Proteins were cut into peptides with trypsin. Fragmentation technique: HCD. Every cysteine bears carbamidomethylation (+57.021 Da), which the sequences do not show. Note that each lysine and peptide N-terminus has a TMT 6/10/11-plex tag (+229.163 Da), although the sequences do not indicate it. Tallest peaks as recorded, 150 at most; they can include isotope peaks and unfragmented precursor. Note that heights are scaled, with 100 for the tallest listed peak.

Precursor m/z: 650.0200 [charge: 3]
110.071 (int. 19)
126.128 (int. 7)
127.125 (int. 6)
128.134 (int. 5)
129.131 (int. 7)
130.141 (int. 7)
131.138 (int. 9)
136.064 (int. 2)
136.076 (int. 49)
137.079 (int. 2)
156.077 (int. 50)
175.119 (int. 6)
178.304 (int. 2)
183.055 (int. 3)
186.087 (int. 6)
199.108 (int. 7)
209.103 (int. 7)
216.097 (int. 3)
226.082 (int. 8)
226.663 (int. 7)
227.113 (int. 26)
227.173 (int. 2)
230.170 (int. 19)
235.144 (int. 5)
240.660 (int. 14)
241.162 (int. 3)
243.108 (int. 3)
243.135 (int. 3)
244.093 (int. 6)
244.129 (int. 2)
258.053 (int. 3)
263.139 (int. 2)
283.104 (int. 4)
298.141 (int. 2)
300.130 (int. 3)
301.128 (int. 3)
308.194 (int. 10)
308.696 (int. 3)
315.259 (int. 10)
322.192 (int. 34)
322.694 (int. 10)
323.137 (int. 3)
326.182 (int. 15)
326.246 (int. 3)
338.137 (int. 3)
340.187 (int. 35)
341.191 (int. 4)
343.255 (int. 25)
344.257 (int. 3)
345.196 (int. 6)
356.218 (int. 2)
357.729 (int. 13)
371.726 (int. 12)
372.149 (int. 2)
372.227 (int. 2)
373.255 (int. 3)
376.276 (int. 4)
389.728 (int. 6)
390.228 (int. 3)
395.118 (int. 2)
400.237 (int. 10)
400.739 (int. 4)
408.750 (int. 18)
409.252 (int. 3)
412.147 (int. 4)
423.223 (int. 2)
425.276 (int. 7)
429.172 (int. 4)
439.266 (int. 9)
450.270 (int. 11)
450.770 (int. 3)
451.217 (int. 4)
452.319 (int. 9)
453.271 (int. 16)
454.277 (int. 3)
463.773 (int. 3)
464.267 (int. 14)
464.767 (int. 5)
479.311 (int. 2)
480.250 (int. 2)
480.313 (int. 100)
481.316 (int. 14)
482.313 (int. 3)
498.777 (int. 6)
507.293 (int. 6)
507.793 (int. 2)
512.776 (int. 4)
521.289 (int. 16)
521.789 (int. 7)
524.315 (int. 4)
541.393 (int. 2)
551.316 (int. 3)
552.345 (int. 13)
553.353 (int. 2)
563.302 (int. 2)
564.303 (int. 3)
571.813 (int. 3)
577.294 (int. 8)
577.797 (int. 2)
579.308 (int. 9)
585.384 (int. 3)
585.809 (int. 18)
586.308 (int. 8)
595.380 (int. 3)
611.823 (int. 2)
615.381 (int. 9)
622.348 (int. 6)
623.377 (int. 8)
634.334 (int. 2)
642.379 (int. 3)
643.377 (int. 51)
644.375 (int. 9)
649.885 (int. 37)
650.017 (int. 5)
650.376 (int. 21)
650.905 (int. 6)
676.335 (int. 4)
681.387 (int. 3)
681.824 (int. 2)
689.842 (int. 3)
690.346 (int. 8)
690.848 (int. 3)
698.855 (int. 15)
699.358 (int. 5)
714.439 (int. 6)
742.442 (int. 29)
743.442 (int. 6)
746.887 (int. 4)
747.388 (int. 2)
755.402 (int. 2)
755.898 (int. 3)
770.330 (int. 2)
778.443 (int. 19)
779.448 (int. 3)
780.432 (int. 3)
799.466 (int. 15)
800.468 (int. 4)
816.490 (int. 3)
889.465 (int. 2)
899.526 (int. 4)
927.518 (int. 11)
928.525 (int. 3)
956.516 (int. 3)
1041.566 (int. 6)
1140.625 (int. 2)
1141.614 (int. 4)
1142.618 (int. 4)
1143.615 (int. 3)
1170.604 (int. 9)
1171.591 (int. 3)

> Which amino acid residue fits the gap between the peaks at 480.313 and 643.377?
The gap amounts to 163.064; the matching residue is tyrosine (Y) at residue mass 163.063.

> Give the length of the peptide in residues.
It has 15 residues.

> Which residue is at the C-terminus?
That is histidine (H).

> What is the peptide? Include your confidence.
IHYVGQNEPELLVAH
Match confidence: very high
Other possibilities: none

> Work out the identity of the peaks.
ion	m/z
immonium H	110.071
reporter	126.128
reporter	127.125
reporter	128.134
reporter	129.131
reporter	130.141
reporter	131.138
immonium Y	136.076
immonium Y M+1	137.079
y1	156.077
int. GQ	186.087
y2-H2O	209.103
int. NE-CO	216.097
int. NE-H2O	226.082
y2	227.113
int. LL	227.173
intact tag	230.170
int. YV-CO	235.144
b2^2	240.660
b2^2 M+1	241.162
int. QN	243.108
int. EL	243.135
int. NE	244.093
int. YV	263.139
int. GQN	300.130
int. HY	301.128
a1	315.259
b3^2	322.192
b3^2 M+1	322.694
y3	326.182
int. LLV	326.246
int. PEL	340.187
int. PEL M+1	341.191
b1	343.255
b1 M+1	344.257
int. ELL	356.218
b4^2	371.726
int. QNE	372.149
b4^2 M+1	372.227
y7^2	389.728
y7^2 M+1	390.228
b5^2	400.237
b5^2 M+1	400.739
int. GQNE	429.172
y4	439.266
a2	452.319
int. PELL	453.271
int. PELL M+1	454.277
b6^2	464.267
b6^2 M+1	464.767
b2	480.313
b2 M+1	481.316
b7-NH3^2	512.776
b7^2	521.289
b7^2 M+1	521.789
y5	552.345
y5 M+1	553.353
b8-NH3^2	577.294
b8-NH3^2 M+1	577.797
b8^2	585.809
b8^2 M+1	586.308
a3	615.381
int. PELLVA	623.377
b9^2	634.334
b3	643.377
b3 M+1	644.375
precursor^3	650.017
y6	681.387
b10-NH3^2	690.346
b10-NH3^2 M+1	690.848
b10^2	698.855
b10^2 M+1	699.358
b4	742.442
b4 M+1	743.442
b11-NH3^2	746.887
b11-NH3^2 M+1	747.388
b11^2	755.402
b11^2 M+1	755.898
y7	778.443
y7 M+1	779.448
b5	799.466
b5 M+1	800.468
a6	899.526
b6	927.518
b6 M+1	928.525
b7	1041.566
a8	1142.618
a8 M+1	1143.615
b8	1170.604

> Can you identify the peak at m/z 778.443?
Ion: y7. m/z: 778.443. Corresponds to the last 7 residues (PELLVAH), charge 1+.

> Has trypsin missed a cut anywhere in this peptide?
There are none.

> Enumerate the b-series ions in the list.
b1, b2, b3, b4, b5, b6, b7, b8, b9, b10 and b11.